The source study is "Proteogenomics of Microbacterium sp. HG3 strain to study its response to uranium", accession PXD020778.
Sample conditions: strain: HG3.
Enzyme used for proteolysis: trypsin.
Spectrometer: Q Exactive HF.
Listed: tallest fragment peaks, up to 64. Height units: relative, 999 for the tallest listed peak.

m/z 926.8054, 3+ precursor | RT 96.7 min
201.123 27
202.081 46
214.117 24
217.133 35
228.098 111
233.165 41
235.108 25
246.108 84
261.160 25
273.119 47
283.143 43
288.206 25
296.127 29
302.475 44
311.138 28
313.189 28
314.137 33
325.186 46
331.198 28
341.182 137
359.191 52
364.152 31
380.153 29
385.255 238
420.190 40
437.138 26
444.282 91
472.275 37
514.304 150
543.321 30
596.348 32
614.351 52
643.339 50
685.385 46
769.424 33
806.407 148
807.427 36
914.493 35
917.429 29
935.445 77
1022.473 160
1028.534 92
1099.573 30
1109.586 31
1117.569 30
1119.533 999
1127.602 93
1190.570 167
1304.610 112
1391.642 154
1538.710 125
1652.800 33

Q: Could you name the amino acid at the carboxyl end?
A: Arginine, symbol R.

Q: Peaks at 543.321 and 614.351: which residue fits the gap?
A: The difference is 71.030, which corresponds to alanine (A), residue mass 71.037.

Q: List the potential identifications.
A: TGSLIAAATQGGVIFSNAPSEYEEPLR
Reliability: 99%

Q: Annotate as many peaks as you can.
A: 1119.533 -> y9, 385.255 -> y3, 1190.570 -> y10, 1022.473 -> y8, 1391.642 -> y12, 514.304 -> y4, 806.407 -> y6, 341.182 -> b4-H2O, 1538.710 -> y13, 1304.610 -> y11, 228.098 -> b3-H2O, 1127.602 -> b13, 1028.534 -> b12, 444.282 -> a5, 246.108 -> b3, 935.445 -> y7, 359.191 -> b4, 614.351 -> b7, 643.339 -> y5, 273.119 -> internal SNA, 685.385 -> b8, 202.081 -> internal SN, 233.165 -> internal IF-CO, 420.190 -> internal FSNA, 472.275 -> b5, 914.493 -> b10, 1109.586 -> b13-H2O, 543.321 -> b6, 917.429 -> y7-H2O, 331.198 -> a4, 201.123 -> internal SL, 261.160 -> internal IF, 235.108 -> internal FS, 288.206 -> y2, 214.117 -> internal AAA

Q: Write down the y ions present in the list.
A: y2, y3, y4, y5, y6, y7, y8, y9, y10, y11, y12 and y13.

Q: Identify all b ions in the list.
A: b3, b4, b5, b6, b7, b8, b10, b12 and b13.